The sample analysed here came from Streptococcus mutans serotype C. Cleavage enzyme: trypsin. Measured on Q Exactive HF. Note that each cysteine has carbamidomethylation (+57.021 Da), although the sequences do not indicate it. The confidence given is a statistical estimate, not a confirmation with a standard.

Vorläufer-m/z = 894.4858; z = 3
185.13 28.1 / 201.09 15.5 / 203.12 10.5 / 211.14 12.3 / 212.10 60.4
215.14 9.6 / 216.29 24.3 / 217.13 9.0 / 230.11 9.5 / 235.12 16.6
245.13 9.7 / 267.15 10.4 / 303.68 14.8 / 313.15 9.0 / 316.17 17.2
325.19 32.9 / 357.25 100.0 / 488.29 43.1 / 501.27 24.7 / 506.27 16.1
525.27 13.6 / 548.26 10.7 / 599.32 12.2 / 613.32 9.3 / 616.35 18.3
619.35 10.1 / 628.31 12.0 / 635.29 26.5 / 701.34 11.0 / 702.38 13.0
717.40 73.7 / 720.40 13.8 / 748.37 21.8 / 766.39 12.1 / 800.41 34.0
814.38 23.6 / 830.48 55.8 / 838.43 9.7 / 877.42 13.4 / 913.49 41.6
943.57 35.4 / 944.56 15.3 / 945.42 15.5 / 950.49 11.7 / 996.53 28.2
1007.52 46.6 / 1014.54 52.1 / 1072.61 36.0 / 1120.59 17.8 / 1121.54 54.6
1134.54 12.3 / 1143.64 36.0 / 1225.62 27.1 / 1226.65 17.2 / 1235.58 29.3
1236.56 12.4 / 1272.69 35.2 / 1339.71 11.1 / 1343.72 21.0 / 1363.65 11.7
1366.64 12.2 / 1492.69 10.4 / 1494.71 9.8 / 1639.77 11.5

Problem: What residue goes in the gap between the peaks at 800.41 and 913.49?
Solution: A residue mass of 113.08, that of leucine or isoleucine (L/I), matches the observed gap of 113.08.

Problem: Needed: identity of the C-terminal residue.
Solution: Residue: lysine (K).

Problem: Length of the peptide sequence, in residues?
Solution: A total of 24 residues.

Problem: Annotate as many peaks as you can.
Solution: 357.25 y3, 488.29 y4, 616.35 y5, 717.40 y6, 830.48 y7, 943.57 y8, 1072.61 y9, 1143.64 y10, 1272.69 y11, 1343.72 y12, 701.34 b6, 800.41 b7, 913.49 b8, 1014.54 b9, 1225.62 b11, 613.32 b11 2+, 599.32 y5-NH3, 720.40 y13-NH3 2+, 996.53 b9-H2O, 267.15 a2, 185.13 int. LA, 201.09 int. AE, 211.14 int. PI, 212.10 int. PN, 215.14 int. IT, 217.13 int. FP-CO, 230.11 int. TQ, 235.12 int. PH, 245.13 int. FP, 313.15 int. TPN, 325.19 int. PNL, 506.27 int. PHTAV, 525.27 int. PNLAE, 619.35 int. PHTAVI

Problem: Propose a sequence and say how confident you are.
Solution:
#1 FFPHTAVITPNLAEAELLTQMPIK | 99%

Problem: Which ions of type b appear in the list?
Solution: b6, b7, b8, b9 and b11.

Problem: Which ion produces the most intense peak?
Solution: The peak at m/z 357.25 is the ion y3, which here means the last 3 residues (PIK), charge 1+.